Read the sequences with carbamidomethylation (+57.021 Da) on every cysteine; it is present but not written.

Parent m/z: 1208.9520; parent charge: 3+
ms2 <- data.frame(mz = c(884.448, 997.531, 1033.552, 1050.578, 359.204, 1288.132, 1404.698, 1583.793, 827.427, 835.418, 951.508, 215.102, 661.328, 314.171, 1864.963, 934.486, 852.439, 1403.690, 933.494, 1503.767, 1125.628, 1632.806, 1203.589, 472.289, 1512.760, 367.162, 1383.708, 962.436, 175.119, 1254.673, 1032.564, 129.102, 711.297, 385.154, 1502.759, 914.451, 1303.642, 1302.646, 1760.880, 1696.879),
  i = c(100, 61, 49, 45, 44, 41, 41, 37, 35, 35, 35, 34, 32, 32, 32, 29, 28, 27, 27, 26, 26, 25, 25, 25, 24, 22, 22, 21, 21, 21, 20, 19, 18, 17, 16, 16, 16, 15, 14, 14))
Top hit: QLCLSLHVVPGPDEQSPALAEEEKLGPEEIPSR, 99%
Modified residues: only the fixed ones; Formula: C157H254N42O54S; Precursor error: +5.5 ppm; Backbone bonds with an ion: 16 of 32; Measured neutral mass: 3623.834 Da; Stretches of unproven order: Q1-H7, P10-S16, P17-A18, P27-E29, P31-S32
Peak identities: 175.119 -> y1, 359.204 -> y3, 472.289 -> y4, 827.427 -> y7, 884.448 -> y8, 997.531 -> y9, 1125.628 -> y10, 1254.673 -> y11, 1383.708 -> y12, 1512.760 -> y13, 1583.793 -> y14, 1696.879 -> y15, 1864.963 -> y17, 1288.132 -> y24^2, 852.439 -> b7, 951.508 -> b8, 1050.578 -> b9, 1760.880 -> b16, 385.154 -> b3-17, 835.418 -> b7-17, 933.494 -> b8-18, 934.486 -> b8-17, 1032.564 -> b9-18, 1033.552 -> b9-17, 314.171 -> int. LAE, 367.162 -> int. PGPD

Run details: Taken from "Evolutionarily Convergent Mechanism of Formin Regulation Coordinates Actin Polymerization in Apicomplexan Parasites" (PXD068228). Biological source: Toxoplasma gondii ME49. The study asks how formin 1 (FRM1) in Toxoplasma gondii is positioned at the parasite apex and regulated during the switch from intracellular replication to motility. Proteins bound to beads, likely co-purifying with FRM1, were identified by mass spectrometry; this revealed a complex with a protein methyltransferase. Experimental condition: strain: ME49; extract: in-gel tryptic digest. Proteins were digested with trypsin. Data acquired on Orbitrap Eclipse.